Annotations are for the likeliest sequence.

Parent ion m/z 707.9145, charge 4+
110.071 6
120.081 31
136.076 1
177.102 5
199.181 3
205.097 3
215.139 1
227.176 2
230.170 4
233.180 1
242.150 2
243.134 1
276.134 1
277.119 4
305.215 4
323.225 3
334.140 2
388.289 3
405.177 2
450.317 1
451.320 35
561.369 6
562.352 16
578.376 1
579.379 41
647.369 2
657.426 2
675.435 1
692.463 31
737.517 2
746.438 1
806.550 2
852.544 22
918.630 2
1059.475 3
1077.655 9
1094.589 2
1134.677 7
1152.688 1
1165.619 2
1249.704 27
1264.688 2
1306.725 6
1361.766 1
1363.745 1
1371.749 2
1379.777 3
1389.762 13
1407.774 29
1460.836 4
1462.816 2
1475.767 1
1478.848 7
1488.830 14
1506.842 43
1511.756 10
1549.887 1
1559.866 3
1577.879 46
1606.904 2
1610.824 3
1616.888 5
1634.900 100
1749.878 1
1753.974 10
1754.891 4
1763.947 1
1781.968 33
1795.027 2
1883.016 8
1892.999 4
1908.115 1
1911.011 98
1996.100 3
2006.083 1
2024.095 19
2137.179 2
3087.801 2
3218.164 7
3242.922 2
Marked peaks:
451.320,y(1)
579.379,y(2)
692.463,y(3)
918.630,y(5)
737.517,b(1)
852.544,b(2)
1077.655,b(4)
1134.677,b(5)
1249.704,b(6)
1306.725,b(7)
1407.774,b(8)
1506.842,b(9)
1577.879,b(10)
1634.900,b(11)
1781.968,b(12)
1911.011,b(13)
2024.095,b(14)
2137.179,b(15)
561.369,y(2)-H2O
562.352,y(2)-NH3
675.435,y(3)-NH3
1389.762,b(8)-H2O
1488.830,b(9)-H2O
1559.866,b(10)-H2O
1616.888,b(11)-H2O
1763.947,b(12)-H2O
1892.999,b(13)-H2O
2006.083,b(14)-H2O
1379.777,a(8)
1478.848,a(9)
1549.887,a(10)
1606.904,a(11)
1753.974,a(12)
1883.016,a(13)
1996.100,a(14)
177.102,internal GF-CO
199.181,internal LL-CO
205.097,internal GF
215.139,internal EL-CO
227.176,internal LL
242.150,internal LQ
243.134,internal EL
276.134,internal AGF
277.119,internal FE
334.140,internal GFE
405.177,internal AGFE
120.081,Imm-F
305.215,whole tag
Putative peptide: [TMTpro]-K[TMTpro]DPQGN[Deamidated]GTVAGFELLLQK[TMTpro] - very high
Modified residues: a TMTpro tag on the N-terminus, a TMTpro tag on K1, deamidation on N6 and a TMTpro tag on K18; Monoisotopic mass: 2827.6265 Da; Precursor error: +0.8 ppm; Matched intensity: 90%; Backbone bonds with an ion: 16 of 17; Protein: Growth arrest-specific protein 7 (Gas7, O55148); Precursor neutral mass: 2827.629 Da; Residues the ladder does not order: P3-Q4

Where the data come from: This one is from Rattus norvegicus. Conditions of this sample: material: hippocampus; time: young adult (8 weeks old at start); tmt mix: ethanol gavage and water gavage rats; fraction: 10. The protein sample was treated with trypsin for digestion. MS used: Q Exactive HF.